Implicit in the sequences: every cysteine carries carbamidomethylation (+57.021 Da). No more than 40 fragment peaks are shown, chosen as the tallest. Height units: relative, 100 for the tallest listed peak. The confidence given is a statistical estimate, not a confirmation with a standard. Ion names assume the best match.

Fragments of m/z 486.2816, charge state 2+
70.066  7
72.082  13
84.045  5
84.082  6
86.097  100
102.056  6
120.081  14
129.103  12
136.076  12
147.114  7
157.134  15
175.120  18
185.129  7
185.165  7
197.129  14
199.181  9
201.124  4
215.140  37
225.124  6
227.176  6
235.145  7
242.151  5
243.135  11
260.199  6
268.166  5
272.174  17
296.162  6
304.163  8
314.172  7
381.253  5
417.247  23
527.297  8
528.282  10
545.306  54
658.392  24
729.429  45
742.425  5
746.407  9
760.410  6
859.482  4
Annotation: y(1) (175.120), y(2) (304.163), y(3) (417.247), y(4) (545.306), y(5) (658.392), y(6) (729.429), b(2) (243.135), b(3) (314.172), y(4)-H2O (527.297), y(4)-NH3 (528.282), b(2)-H2O (225.124), b(3)-H2O (296.162), a(1) (102.056), a(2) (215.140), int(LA-CO) (157.134), int(LA) (185.129), int(IQ) (242.151), immonium E-H2O (84.045), immonium L/I (86.097)
Rank 1: ELAIQIER
Est. probability: 99%
Formula: C42H74N12O14; Monoisotopic mass: 970.5447 Da; Error: +4.0 ppm; Bonds covered: 6 of 7; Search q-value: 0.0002; Protein match: Probable ATP-dependent RNA helicase DDX59 (DDX59, Q5T1V6); Residues: 282-289

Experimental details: Sample species: Homo sapiens. The proteins were cleaved with trypsin. Fragment spectra were generated by HCD and measured on Orbitrap Fusion.